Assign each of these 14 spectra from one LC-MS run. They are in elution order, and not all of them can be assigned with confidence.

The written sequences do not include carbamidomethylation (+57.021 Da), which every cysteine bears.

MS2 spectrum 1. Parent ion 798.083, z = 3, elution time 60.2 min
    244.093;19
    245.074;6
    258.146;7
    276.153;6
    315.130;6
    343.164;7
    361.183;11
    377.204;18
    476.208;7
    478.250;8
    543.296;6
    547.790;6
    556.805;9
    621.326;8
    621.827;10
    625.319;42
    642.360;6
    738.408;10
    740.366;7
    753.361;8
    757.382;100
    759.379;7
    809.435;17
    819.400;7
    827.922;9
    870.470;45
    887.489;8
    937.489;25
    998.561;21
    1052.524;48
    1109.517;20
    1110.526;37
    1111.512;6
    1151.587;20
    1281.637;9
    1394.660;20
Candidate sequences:
1. LKDIGDIVEQEAKNIYGQTEK via the M+1 peak: unlikely
2. LKDIGDIVEQ(+0.98)EAKNIYGQTEK: unlikely
3. LKDIGDIVEQEAKN(+0.98)IYGQTEK: unlikely
Peaks accounted for (best match):
y2-H2O 258.146
y2 276.153
y3 377.204
b10-NH3++ 547.790
b6-NH3 625.319
b7-NH3 738.408
y10 1151.587

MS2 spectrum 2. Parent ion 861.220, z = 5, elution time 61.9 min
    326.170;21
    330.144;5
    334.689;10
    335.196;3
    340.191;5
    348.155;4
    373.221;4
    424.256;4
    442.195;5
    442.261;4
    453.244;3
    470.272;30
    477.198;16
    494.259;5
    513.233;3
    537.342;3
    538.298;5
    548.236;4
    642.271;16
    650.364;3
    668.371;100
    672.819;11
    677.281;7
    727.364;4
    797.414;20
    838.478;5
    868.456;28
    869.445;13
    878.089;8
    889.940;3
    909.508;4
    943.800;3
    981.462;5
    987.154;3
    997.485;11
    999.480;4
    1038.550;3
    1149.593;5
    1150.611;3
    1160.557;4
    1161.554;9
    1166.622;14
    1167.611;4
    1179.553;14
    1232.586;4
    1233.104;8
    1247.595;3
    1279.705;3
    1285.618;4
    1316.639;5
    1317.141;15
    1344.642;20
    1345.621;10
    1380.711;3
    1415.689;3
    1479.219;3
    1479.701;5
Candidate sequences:
1. TPDQAEPNKPTPPTYETEKPLEPAPVEPSYEAEPTPPTR via the M+1 peak: probable
Peaks accounted for:
y6-NH3++ 326.170
int PSY-H2O 330.144
y6++ 334.689
int PSY 348.155
y3 373.221
int KPTP 424.256
b4 442.195
y4-NH3 453.244
y4 470.272
int EPSY 477.198
int PTPPT 494.259
b5 513.233
int PNKPT 538.298
int PSYEA 548.236
b6 642.271
y6-H2O 650.364
y6 668.371
y12++ 672.819
int PSYEAE 677.281
y7 797.414
y8 868.456
b24+++ 878.089
b9 981.462
y9 997.485
y10 1160.557
b11-H2O 1161.554
b11 1179.553
b22++ 1232.586
y11 1247.595
b24++ 1316.639
b24++ isotope 1317.141
y12 1344.642
b27++ 1479.219

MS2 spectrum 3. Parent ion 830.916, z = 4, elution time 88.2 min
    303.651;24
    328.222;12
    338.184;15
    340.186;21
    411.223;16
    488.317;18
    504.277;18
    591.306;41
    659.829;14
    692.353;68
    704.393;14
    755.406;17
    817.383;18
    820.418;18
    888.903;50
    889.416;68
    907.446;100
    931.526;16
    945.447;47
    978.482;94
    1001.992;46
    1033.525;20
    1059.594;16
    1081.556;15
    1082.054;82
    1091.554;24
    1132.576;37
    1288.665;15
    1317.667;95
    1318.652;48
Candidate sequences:
1. EYDKANSEKVEHFAQIIPEIASQTSSLER via the M+1 peak: probable
Peaks accounted for:
int IPE 340.186
int PEIA 411.223
y4 504.277
y5 591.306
y6 692.353
y7 820.418
b15++ 888.903
y8-H2O 889.416
y8 907.446
b16++ 945.447
y9 978.482
b17++ 1001.992
y10 1091.554
y12 1317.667

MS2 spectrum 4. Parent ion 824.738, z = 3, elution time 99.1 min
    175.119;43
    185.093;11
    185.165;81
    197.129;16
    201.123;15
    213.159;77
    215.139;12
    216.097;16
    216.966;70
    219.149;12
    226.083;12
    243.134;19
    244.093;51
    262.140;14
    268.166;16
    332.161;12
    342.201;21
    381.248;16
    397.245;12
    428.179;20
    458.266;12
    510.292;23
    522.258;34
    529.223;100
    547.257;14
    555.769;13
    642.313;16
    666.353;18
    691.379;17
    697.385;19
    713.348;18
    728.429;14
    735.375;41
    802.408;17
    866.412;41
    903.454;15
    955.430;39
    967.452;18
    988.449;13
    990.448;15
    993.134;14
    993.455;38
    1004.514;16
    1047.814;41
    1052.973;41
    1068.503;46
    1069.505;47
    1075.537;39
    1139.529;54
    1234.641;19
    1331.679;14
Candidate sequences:
1. VLEYSVPSTNEIATTMNVM(+15.99)LDK via the M+1 peak: likely
2. VLEYSVPSTN(+0.98)EIATTMNVM(+15.99)LDK: unlikely
Peaks accounted for (best match):
a2 185.165
b2 213.159
y2 262.140
b3 342.201
y4 522.258
int PSTNE 529.223
b6 691.379
y6 735.375
y7-CH4SO 802.408
y7 866.412
y8-CH4SO 903.454
y8 967.452
y9 1068.503
y9 isotope 1069.505
y10-CH4SO 1075.537
y10 1139.529
y11-H2O 1234.641

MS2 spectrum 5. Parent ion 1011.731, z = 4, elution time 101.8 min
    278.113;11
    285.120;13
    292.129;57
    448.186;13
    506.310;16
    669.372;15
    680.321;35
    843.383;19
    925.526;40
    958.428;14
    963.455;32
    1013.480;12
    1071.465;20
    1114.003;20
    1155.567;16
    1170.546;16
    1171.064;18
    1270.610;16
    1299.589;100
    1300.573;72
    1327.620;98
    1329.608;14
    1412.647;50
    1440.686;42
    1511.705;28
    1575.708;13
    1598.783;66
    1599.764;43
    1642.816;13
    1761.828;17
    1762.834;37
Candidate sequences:
1. KYSTAEYNNLDIYQINSTYYSALGDDDQKYFLAR via the M+1 peak: confident
Peaks accounted for:
int YN 278.113
int YQ 292.129
y4 506.310
y5 669.372
b6 680.321
b7 843.383
y7 925.526
y17++ 1013.480
b9 1071.465
y19++ 1114.003
y9 1155.567
y20++ 1170.546
y10 1270.610
b11 1299.589
y11 1327.620
b12 1412.647
y12 1440.686
b13 1575.708
y14 1598.783
y15 1761.828
y15 isotope 1762.834

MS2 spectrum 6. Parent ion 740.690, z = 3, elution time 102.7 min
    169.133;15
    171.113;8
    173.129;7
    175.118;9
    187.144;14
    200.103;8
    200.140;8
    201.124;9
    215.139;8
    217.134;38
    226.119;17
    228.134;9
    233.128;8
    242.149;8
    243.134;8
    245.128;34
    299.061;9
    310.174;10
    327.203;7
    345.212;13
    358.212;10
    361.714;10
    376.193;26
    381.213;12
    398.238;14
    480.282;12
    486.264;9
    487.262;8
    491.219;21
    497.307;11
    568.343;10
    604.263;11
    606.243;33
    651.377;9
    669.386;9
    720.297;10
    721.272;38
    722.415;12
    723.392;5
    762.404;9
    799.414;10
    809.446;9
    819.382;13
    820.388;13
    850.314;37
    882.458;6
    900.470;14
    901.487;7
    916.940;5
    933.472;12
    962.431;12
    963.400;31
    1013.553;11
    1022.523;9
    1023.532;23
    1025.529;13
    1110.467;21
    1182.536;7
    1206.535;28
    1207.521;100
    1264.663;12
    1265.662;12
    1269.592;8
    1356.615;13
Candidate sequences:
1. QVVAVATACIPFLEN(+0.98)DDSNR: confident
Peaks accounted for:
int VA 171.113
y1 175.118
a2 200.140
int LE-CO 215.139
int PF-CO 217.134
b2 228.134
int AVA 242.149
int LE 243.134
int PF 245.128
b3-NH3 310.174
b3 327.203
int IPF 358.212
y3 376.193
b4-NH3 381.213
b4 398.238
b5-NH3 480.282
y4 491.219
b5 497.307
b6 568.343
y10++ 604.263
y5 606.243
b7-H2O 651.377
b7 669.386
y6 721.272
b8-H2O 722.415
y7 850.314
y8 963.400
y9 1110.467
y10 1207.521

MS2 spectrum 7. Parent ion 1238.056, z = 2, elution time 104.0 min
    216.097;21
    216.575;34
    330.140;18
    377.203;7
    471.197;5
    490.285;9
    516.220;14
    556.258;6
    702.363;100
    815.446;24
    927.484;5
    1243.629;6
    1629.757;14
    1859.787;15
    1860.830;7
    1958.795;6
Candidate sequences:
1. TNNWVDDGEAENWQLPDLTEK via the M+1 peak: probable
Peaks accounted for:
b2 216.097
b3 330.140
y3 377.203
y4 490.285
b4 516.220
int PDLTE 556.258
y6 702.363
y7 815.446
y10 1243.629
y14 1629.757

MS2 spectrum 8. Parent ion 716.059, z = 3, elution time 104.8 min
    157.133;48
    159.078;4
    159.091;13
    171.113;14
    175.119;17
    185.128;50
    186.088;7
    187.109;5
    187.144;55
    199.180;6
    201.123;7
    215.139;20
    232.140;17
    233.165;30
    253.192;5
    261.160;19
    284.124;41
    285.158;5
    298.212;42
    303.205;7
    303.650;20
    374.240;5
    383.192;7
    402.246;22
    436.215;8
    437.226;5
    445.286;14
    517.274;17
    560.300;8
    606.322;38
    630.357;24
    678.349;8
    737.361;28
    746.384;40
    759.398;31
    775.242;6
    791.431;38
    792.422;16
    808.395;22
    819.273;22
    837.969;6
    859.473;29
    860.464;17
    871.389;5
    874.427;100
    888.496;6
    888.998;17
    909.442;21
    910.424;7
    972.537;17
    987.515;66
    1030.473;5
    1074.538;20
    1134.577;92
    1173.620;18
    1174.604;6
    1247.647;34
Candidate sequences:
1. KYADSLLPADVLIWEQGVK via the M+1 peak: confident
Peaks accounted for:
imm W 159.091
y3 303.205
y5 560.300
b6 678.349
y6 746.384
b7 791.431
y7 859.473
b8 888.496
y8 972.537
b10 1074.538
b11 1173.620

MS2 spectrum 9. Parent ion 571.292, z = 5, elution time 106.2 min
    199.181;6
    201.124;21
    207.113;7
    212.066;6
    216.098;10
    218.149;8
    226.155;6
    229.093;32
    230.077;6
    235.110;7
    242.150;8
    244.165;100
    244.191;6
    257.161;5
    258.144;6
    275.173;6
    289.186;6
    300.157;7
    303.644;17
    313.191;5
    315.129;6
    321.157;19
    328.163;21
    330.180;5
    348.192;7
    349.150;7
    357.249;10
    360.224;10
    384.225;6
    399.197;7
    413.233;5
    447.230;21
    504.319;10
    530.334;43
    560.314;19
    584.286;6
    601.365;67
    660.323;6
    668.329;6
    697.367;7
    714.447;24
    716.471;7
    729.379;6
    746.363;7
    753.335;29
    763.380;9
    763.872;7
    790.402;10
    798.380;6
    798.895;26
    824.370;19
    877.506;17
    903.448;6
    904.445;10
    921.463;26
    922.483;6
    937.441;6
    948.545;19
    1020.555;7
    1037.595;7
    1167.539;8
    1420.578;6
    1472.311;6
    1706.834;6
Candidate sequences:
1. GAGYVLKDQATNTYFSLVSDNTFLPK via the M+3 peak: possible
2. GAGYVLKDQATN(+0.98)TYFSLVSDNTFLPK via the M+2 peak: unlikely
3. GAGYVLKDQ(+0.98)ATNTYFSLVSDNTFLPK via the M+2 peak: unlikely
Peaks accounted for (best match):
y2-H2O 226.155
y2 244.165
int DQA 315.129
a4 321.157
int FSL-H2O 330.180
int FSL 348.192
b4 349.150
y3 357.249
y4 504.319
b13++ 660.323
y8-H2O 903.448
y8-NH3 904.445
y8 921.463

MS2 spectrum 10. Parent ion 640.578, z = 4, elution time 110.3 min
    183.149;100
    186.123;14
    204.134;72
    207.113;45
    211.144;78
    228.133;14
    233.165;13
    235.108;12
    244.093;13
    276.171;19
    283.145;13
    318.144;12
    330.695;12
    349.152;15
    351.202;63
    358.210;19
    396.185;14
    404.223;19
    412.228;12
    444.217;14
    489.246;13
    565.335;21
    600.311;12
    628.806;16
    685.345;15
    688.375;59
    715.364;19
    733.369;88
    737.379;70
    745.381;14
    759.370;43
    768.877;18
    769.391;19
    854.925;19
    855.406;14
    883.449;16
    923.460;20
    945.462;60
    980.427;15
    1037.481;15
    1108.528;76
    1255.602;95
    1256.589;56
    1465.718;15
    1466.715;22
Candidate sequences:
1. FKQVNAYATAPLFYSVGDTLFGK with a sodium ion in place of a proton (+21.982 Da); the site is not settled: probable
Peaks accounted for:
int PL-CO 183.149
y2-H2O 186.123
y2 204.134
int AY-CO 207.113
int PL 211.144
int QV 228.133
int AY 235.108
b2 276.171
int NAY 349.152
y3 351.202
int PLF 358.210
b3 404.223
y5 565.335
b5-NH3 600.311
b6 688.375
y13++ 733.369
y7 759.370
y14++ 768.877
y16++ 854.925
y9 945.462
y10 1108.528
y11 1255.602
y13 1465.718
y13 isotope 1466.715

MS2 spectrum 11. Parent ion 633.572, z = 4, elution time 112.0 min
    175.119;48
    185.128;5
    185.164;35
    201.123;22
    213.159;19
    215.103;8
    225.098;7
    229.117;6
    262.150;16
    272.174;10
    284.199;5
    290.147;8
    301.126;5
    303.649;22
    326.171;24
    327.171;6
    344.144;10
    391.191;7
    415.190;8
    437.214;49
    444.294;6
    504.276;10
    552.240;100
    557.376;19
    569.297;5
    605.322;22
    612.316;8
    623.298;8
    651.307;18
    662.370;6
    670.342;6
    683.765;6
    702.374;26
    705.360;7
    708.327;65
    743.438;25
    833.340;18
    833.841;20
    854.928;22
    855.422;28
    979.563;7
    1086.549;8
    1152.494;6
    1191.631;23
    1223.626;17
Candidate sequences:
1. VLTDKDLDSVHWLADIGVDFDR via the M+2 peak: confident
Peaks accounted for:
y1 175.119
int LA 185.128
a2 185.164
int DL-CO 201.123
b2 213.159
int VD 215.103
int DL 229.117
y2 290.147
int DLD 344.144
y3 437.214
y4 552.240
b11++ 612.316
y5 651.307
b12++ 705.360
y6 708.327
b15++ 854.928
b15++ isotope 855.422
b11 1223.626

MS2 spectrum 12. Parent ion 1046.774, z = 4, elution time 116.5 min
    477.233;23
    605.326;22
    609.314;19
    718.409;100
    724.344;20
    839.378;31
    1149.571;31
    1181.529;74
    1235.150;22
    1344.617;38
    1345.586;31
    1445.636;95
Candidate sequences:
1. ALYEKIPTADLEENKPGIADEVALGVTYNDIDDYLEGK via the M+2 peak: probable
Peaks accounted for:
b4 477.233
b5 605.326
y5 609.314
b6 718.409
y6 724.344
y7 839.378
b21++ 1149.571
y10 1181.529
y12 1445.636

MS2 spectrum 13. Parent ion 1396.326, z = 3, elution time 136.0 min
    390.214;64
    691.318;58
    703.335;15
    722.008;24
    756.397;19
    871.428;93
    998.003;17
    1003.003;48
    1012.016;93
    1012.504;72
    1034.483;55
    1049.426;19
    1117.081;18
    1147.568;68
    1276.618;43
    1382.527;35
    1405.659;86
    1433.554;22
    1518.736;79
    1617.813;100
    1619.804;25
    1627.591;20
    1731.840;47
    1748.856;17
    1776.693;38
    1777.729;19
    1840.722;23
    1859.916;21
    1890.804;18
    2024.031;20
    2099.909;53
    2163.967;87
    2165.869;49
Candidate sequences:
1. RSAAEQIDYIEELVNKYPIITIEDAM(+15.99)DENDWDGWK via the M+1 peak: confident
Peaks accounted for:
y3 390.214
y5 691.318
b12++ 703.335
b7 756.397
b8 871.428
b17-H2O++ 1003.003
b17++ 1012.016
b9 1034.483
y8 1049.426
b19++ 1117.081
b10 1147.568
b11 1276.618
y11 1382.527
b12 1405.659
y12-CH4SO 1433.554
b13 1518.736
b14 1617.813
b15 1731.840
y15 1840.722
b16 1859.916
y18 2163.967

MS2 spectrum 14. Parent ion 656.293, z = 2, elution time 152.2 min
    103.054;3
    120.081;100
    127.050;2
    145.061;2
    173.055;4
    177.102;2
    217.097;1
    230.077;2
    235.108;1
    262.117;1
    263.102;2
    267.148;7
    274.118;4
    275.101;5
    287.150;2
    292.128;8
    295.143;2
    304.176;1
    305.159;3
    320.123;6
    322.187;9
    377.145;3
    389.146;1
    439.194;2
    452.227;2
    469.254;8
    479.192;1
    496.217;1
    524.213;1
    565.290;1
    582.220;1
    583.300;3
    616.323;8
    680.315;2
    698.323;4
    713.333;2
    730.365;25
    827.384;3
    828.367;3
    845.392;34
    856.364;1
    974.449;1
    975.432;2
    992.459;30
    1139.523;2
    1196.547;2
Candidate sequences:
1. N(+0.98)GFFDNFFRF: confident
Peaks accounted for:
imm F 120.081
a2 145.061
b2 173.055
int DN 230.077
int FD-CO 235.108
int NF 262.117
int FD 263.102
int FF-CO 267.148
a3 292.128
int FF 295.143
y2-H2O 304.176
y2-NH3 305.159
b3 320.123
y2 322.187
int FDN 377.145
y3-NH3 452.227
y3 469.254
int FFDN 524.213
int NFFR 565.290
b5 582.220
y4 616.323
y5-NH3 713.333
y5 730.365
y6-H2O 827.384
y6-NH3 828.367
y6 845.392
y7-H2O 974.449
y7-NH3 975.432
y7 992.459
y8 1139.523
y9 1196.547

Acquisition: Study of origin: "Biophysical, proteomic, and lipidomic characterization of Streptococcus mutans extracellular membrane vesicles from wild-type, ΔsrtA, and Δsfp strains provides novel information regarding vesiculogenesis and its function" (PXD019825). Taxonomy: Streptococcus mutans serotype C. Recorded for this sample: material: cytoplasmic membrane; medium: Terleckyj defined medium; genotype: srtA deletion. Digestion enzyme: trypsin. Spectra were acquired on Q Exactive HF.